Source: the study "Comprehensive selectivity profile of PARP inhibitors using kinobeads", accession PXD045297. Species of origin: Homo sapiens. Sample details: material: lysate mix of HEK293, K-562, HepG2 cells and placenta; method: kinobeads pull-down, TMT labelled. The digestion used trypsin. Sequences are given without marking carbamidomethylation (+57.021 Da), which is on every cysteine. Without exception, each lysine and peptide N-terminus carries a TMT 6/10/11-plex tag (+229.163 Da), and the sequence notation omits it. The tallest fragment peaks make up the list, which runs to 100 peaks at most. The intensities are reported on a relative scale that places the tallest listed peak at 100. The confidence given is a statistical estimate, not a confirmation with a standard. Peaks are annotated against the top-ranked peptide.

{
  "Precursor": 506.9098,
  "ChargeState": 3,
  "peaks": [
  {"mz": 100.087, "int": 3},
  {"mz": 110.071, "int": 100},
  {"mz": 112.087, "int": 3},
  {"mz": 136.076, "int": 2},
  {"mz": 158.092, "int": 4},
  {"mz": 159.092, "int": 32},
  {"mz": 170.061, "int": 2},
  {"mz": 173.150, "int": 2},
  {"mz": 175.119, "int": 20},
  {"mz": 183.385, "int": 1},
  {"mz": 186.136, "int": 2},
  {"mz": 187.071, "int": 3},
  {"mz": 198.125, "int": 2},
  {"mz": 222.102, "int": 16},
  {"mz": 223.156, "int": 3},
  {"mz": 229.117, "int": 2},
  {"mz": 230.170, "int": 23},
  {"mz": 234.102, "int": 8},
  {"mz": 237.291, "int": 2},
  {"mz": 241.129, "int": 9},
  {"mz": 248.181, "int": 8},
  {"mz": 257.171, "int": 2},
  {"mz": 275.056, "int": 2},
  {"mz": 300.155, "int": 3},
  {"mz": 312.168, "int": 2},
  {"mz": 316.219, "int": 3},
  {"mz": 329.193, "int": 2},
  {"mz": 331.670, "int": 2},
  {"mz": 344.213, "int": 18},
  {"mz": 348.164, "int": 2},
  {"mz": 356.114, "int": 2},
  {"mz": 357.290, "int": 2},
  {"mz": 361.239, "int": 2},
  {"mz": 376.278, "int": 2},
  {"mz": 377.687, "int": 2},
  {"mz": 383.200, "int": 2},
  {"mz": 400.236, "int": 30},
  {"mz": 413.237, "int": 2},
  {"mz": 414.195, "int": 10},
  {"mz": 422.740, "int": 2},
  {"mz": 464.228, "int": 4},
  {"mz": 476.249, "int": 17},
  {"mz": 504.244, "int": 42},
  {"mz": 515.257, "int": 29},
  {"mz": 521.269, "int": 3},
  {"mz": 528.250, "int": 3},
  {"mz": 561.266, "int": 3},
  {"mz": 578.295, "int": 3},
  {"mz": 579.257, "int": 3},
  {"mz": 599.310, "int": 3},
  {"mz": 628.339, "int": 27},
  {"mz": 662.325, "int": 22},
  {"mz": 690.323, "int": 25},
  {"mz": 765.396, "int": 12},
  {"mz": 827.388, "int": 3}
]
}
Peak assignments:
ion	m/z
H immonium	110.071
R-NH3 immonium	112.087
y1-NH3	158.092
W immonium	159.092
y1	175.119
DA internal	187.071
LD internal	229.117
tag ion	230.170
LDA internal	300.155
a1	316.219
y3-CH4SO	329.193
b1	344.213
b4 2+	414.195
y4	464.228
a2	476.249
b2	504.244
y5-CH4SO	515.257
b6 2+	528.250
y5	579.257
y6-CH4SO	628.339
a3	662.325
b3	690.323
y7-CH4SO	765.396
b4	827.388
Peptide: NCWHLDAAM[+15.9949]R (0.99)
Modified residues: oxidation on M9; Monoisotopic mass: 1517.7070 Da; Mass error: +0.3 ppm; Backbone bonds with an ion: 7 of 9; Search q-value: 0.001; Protein: Tyrosine-protein kinase CSK (CSK, P41240); Residues: 421-430; Order taken from the database: A7-M9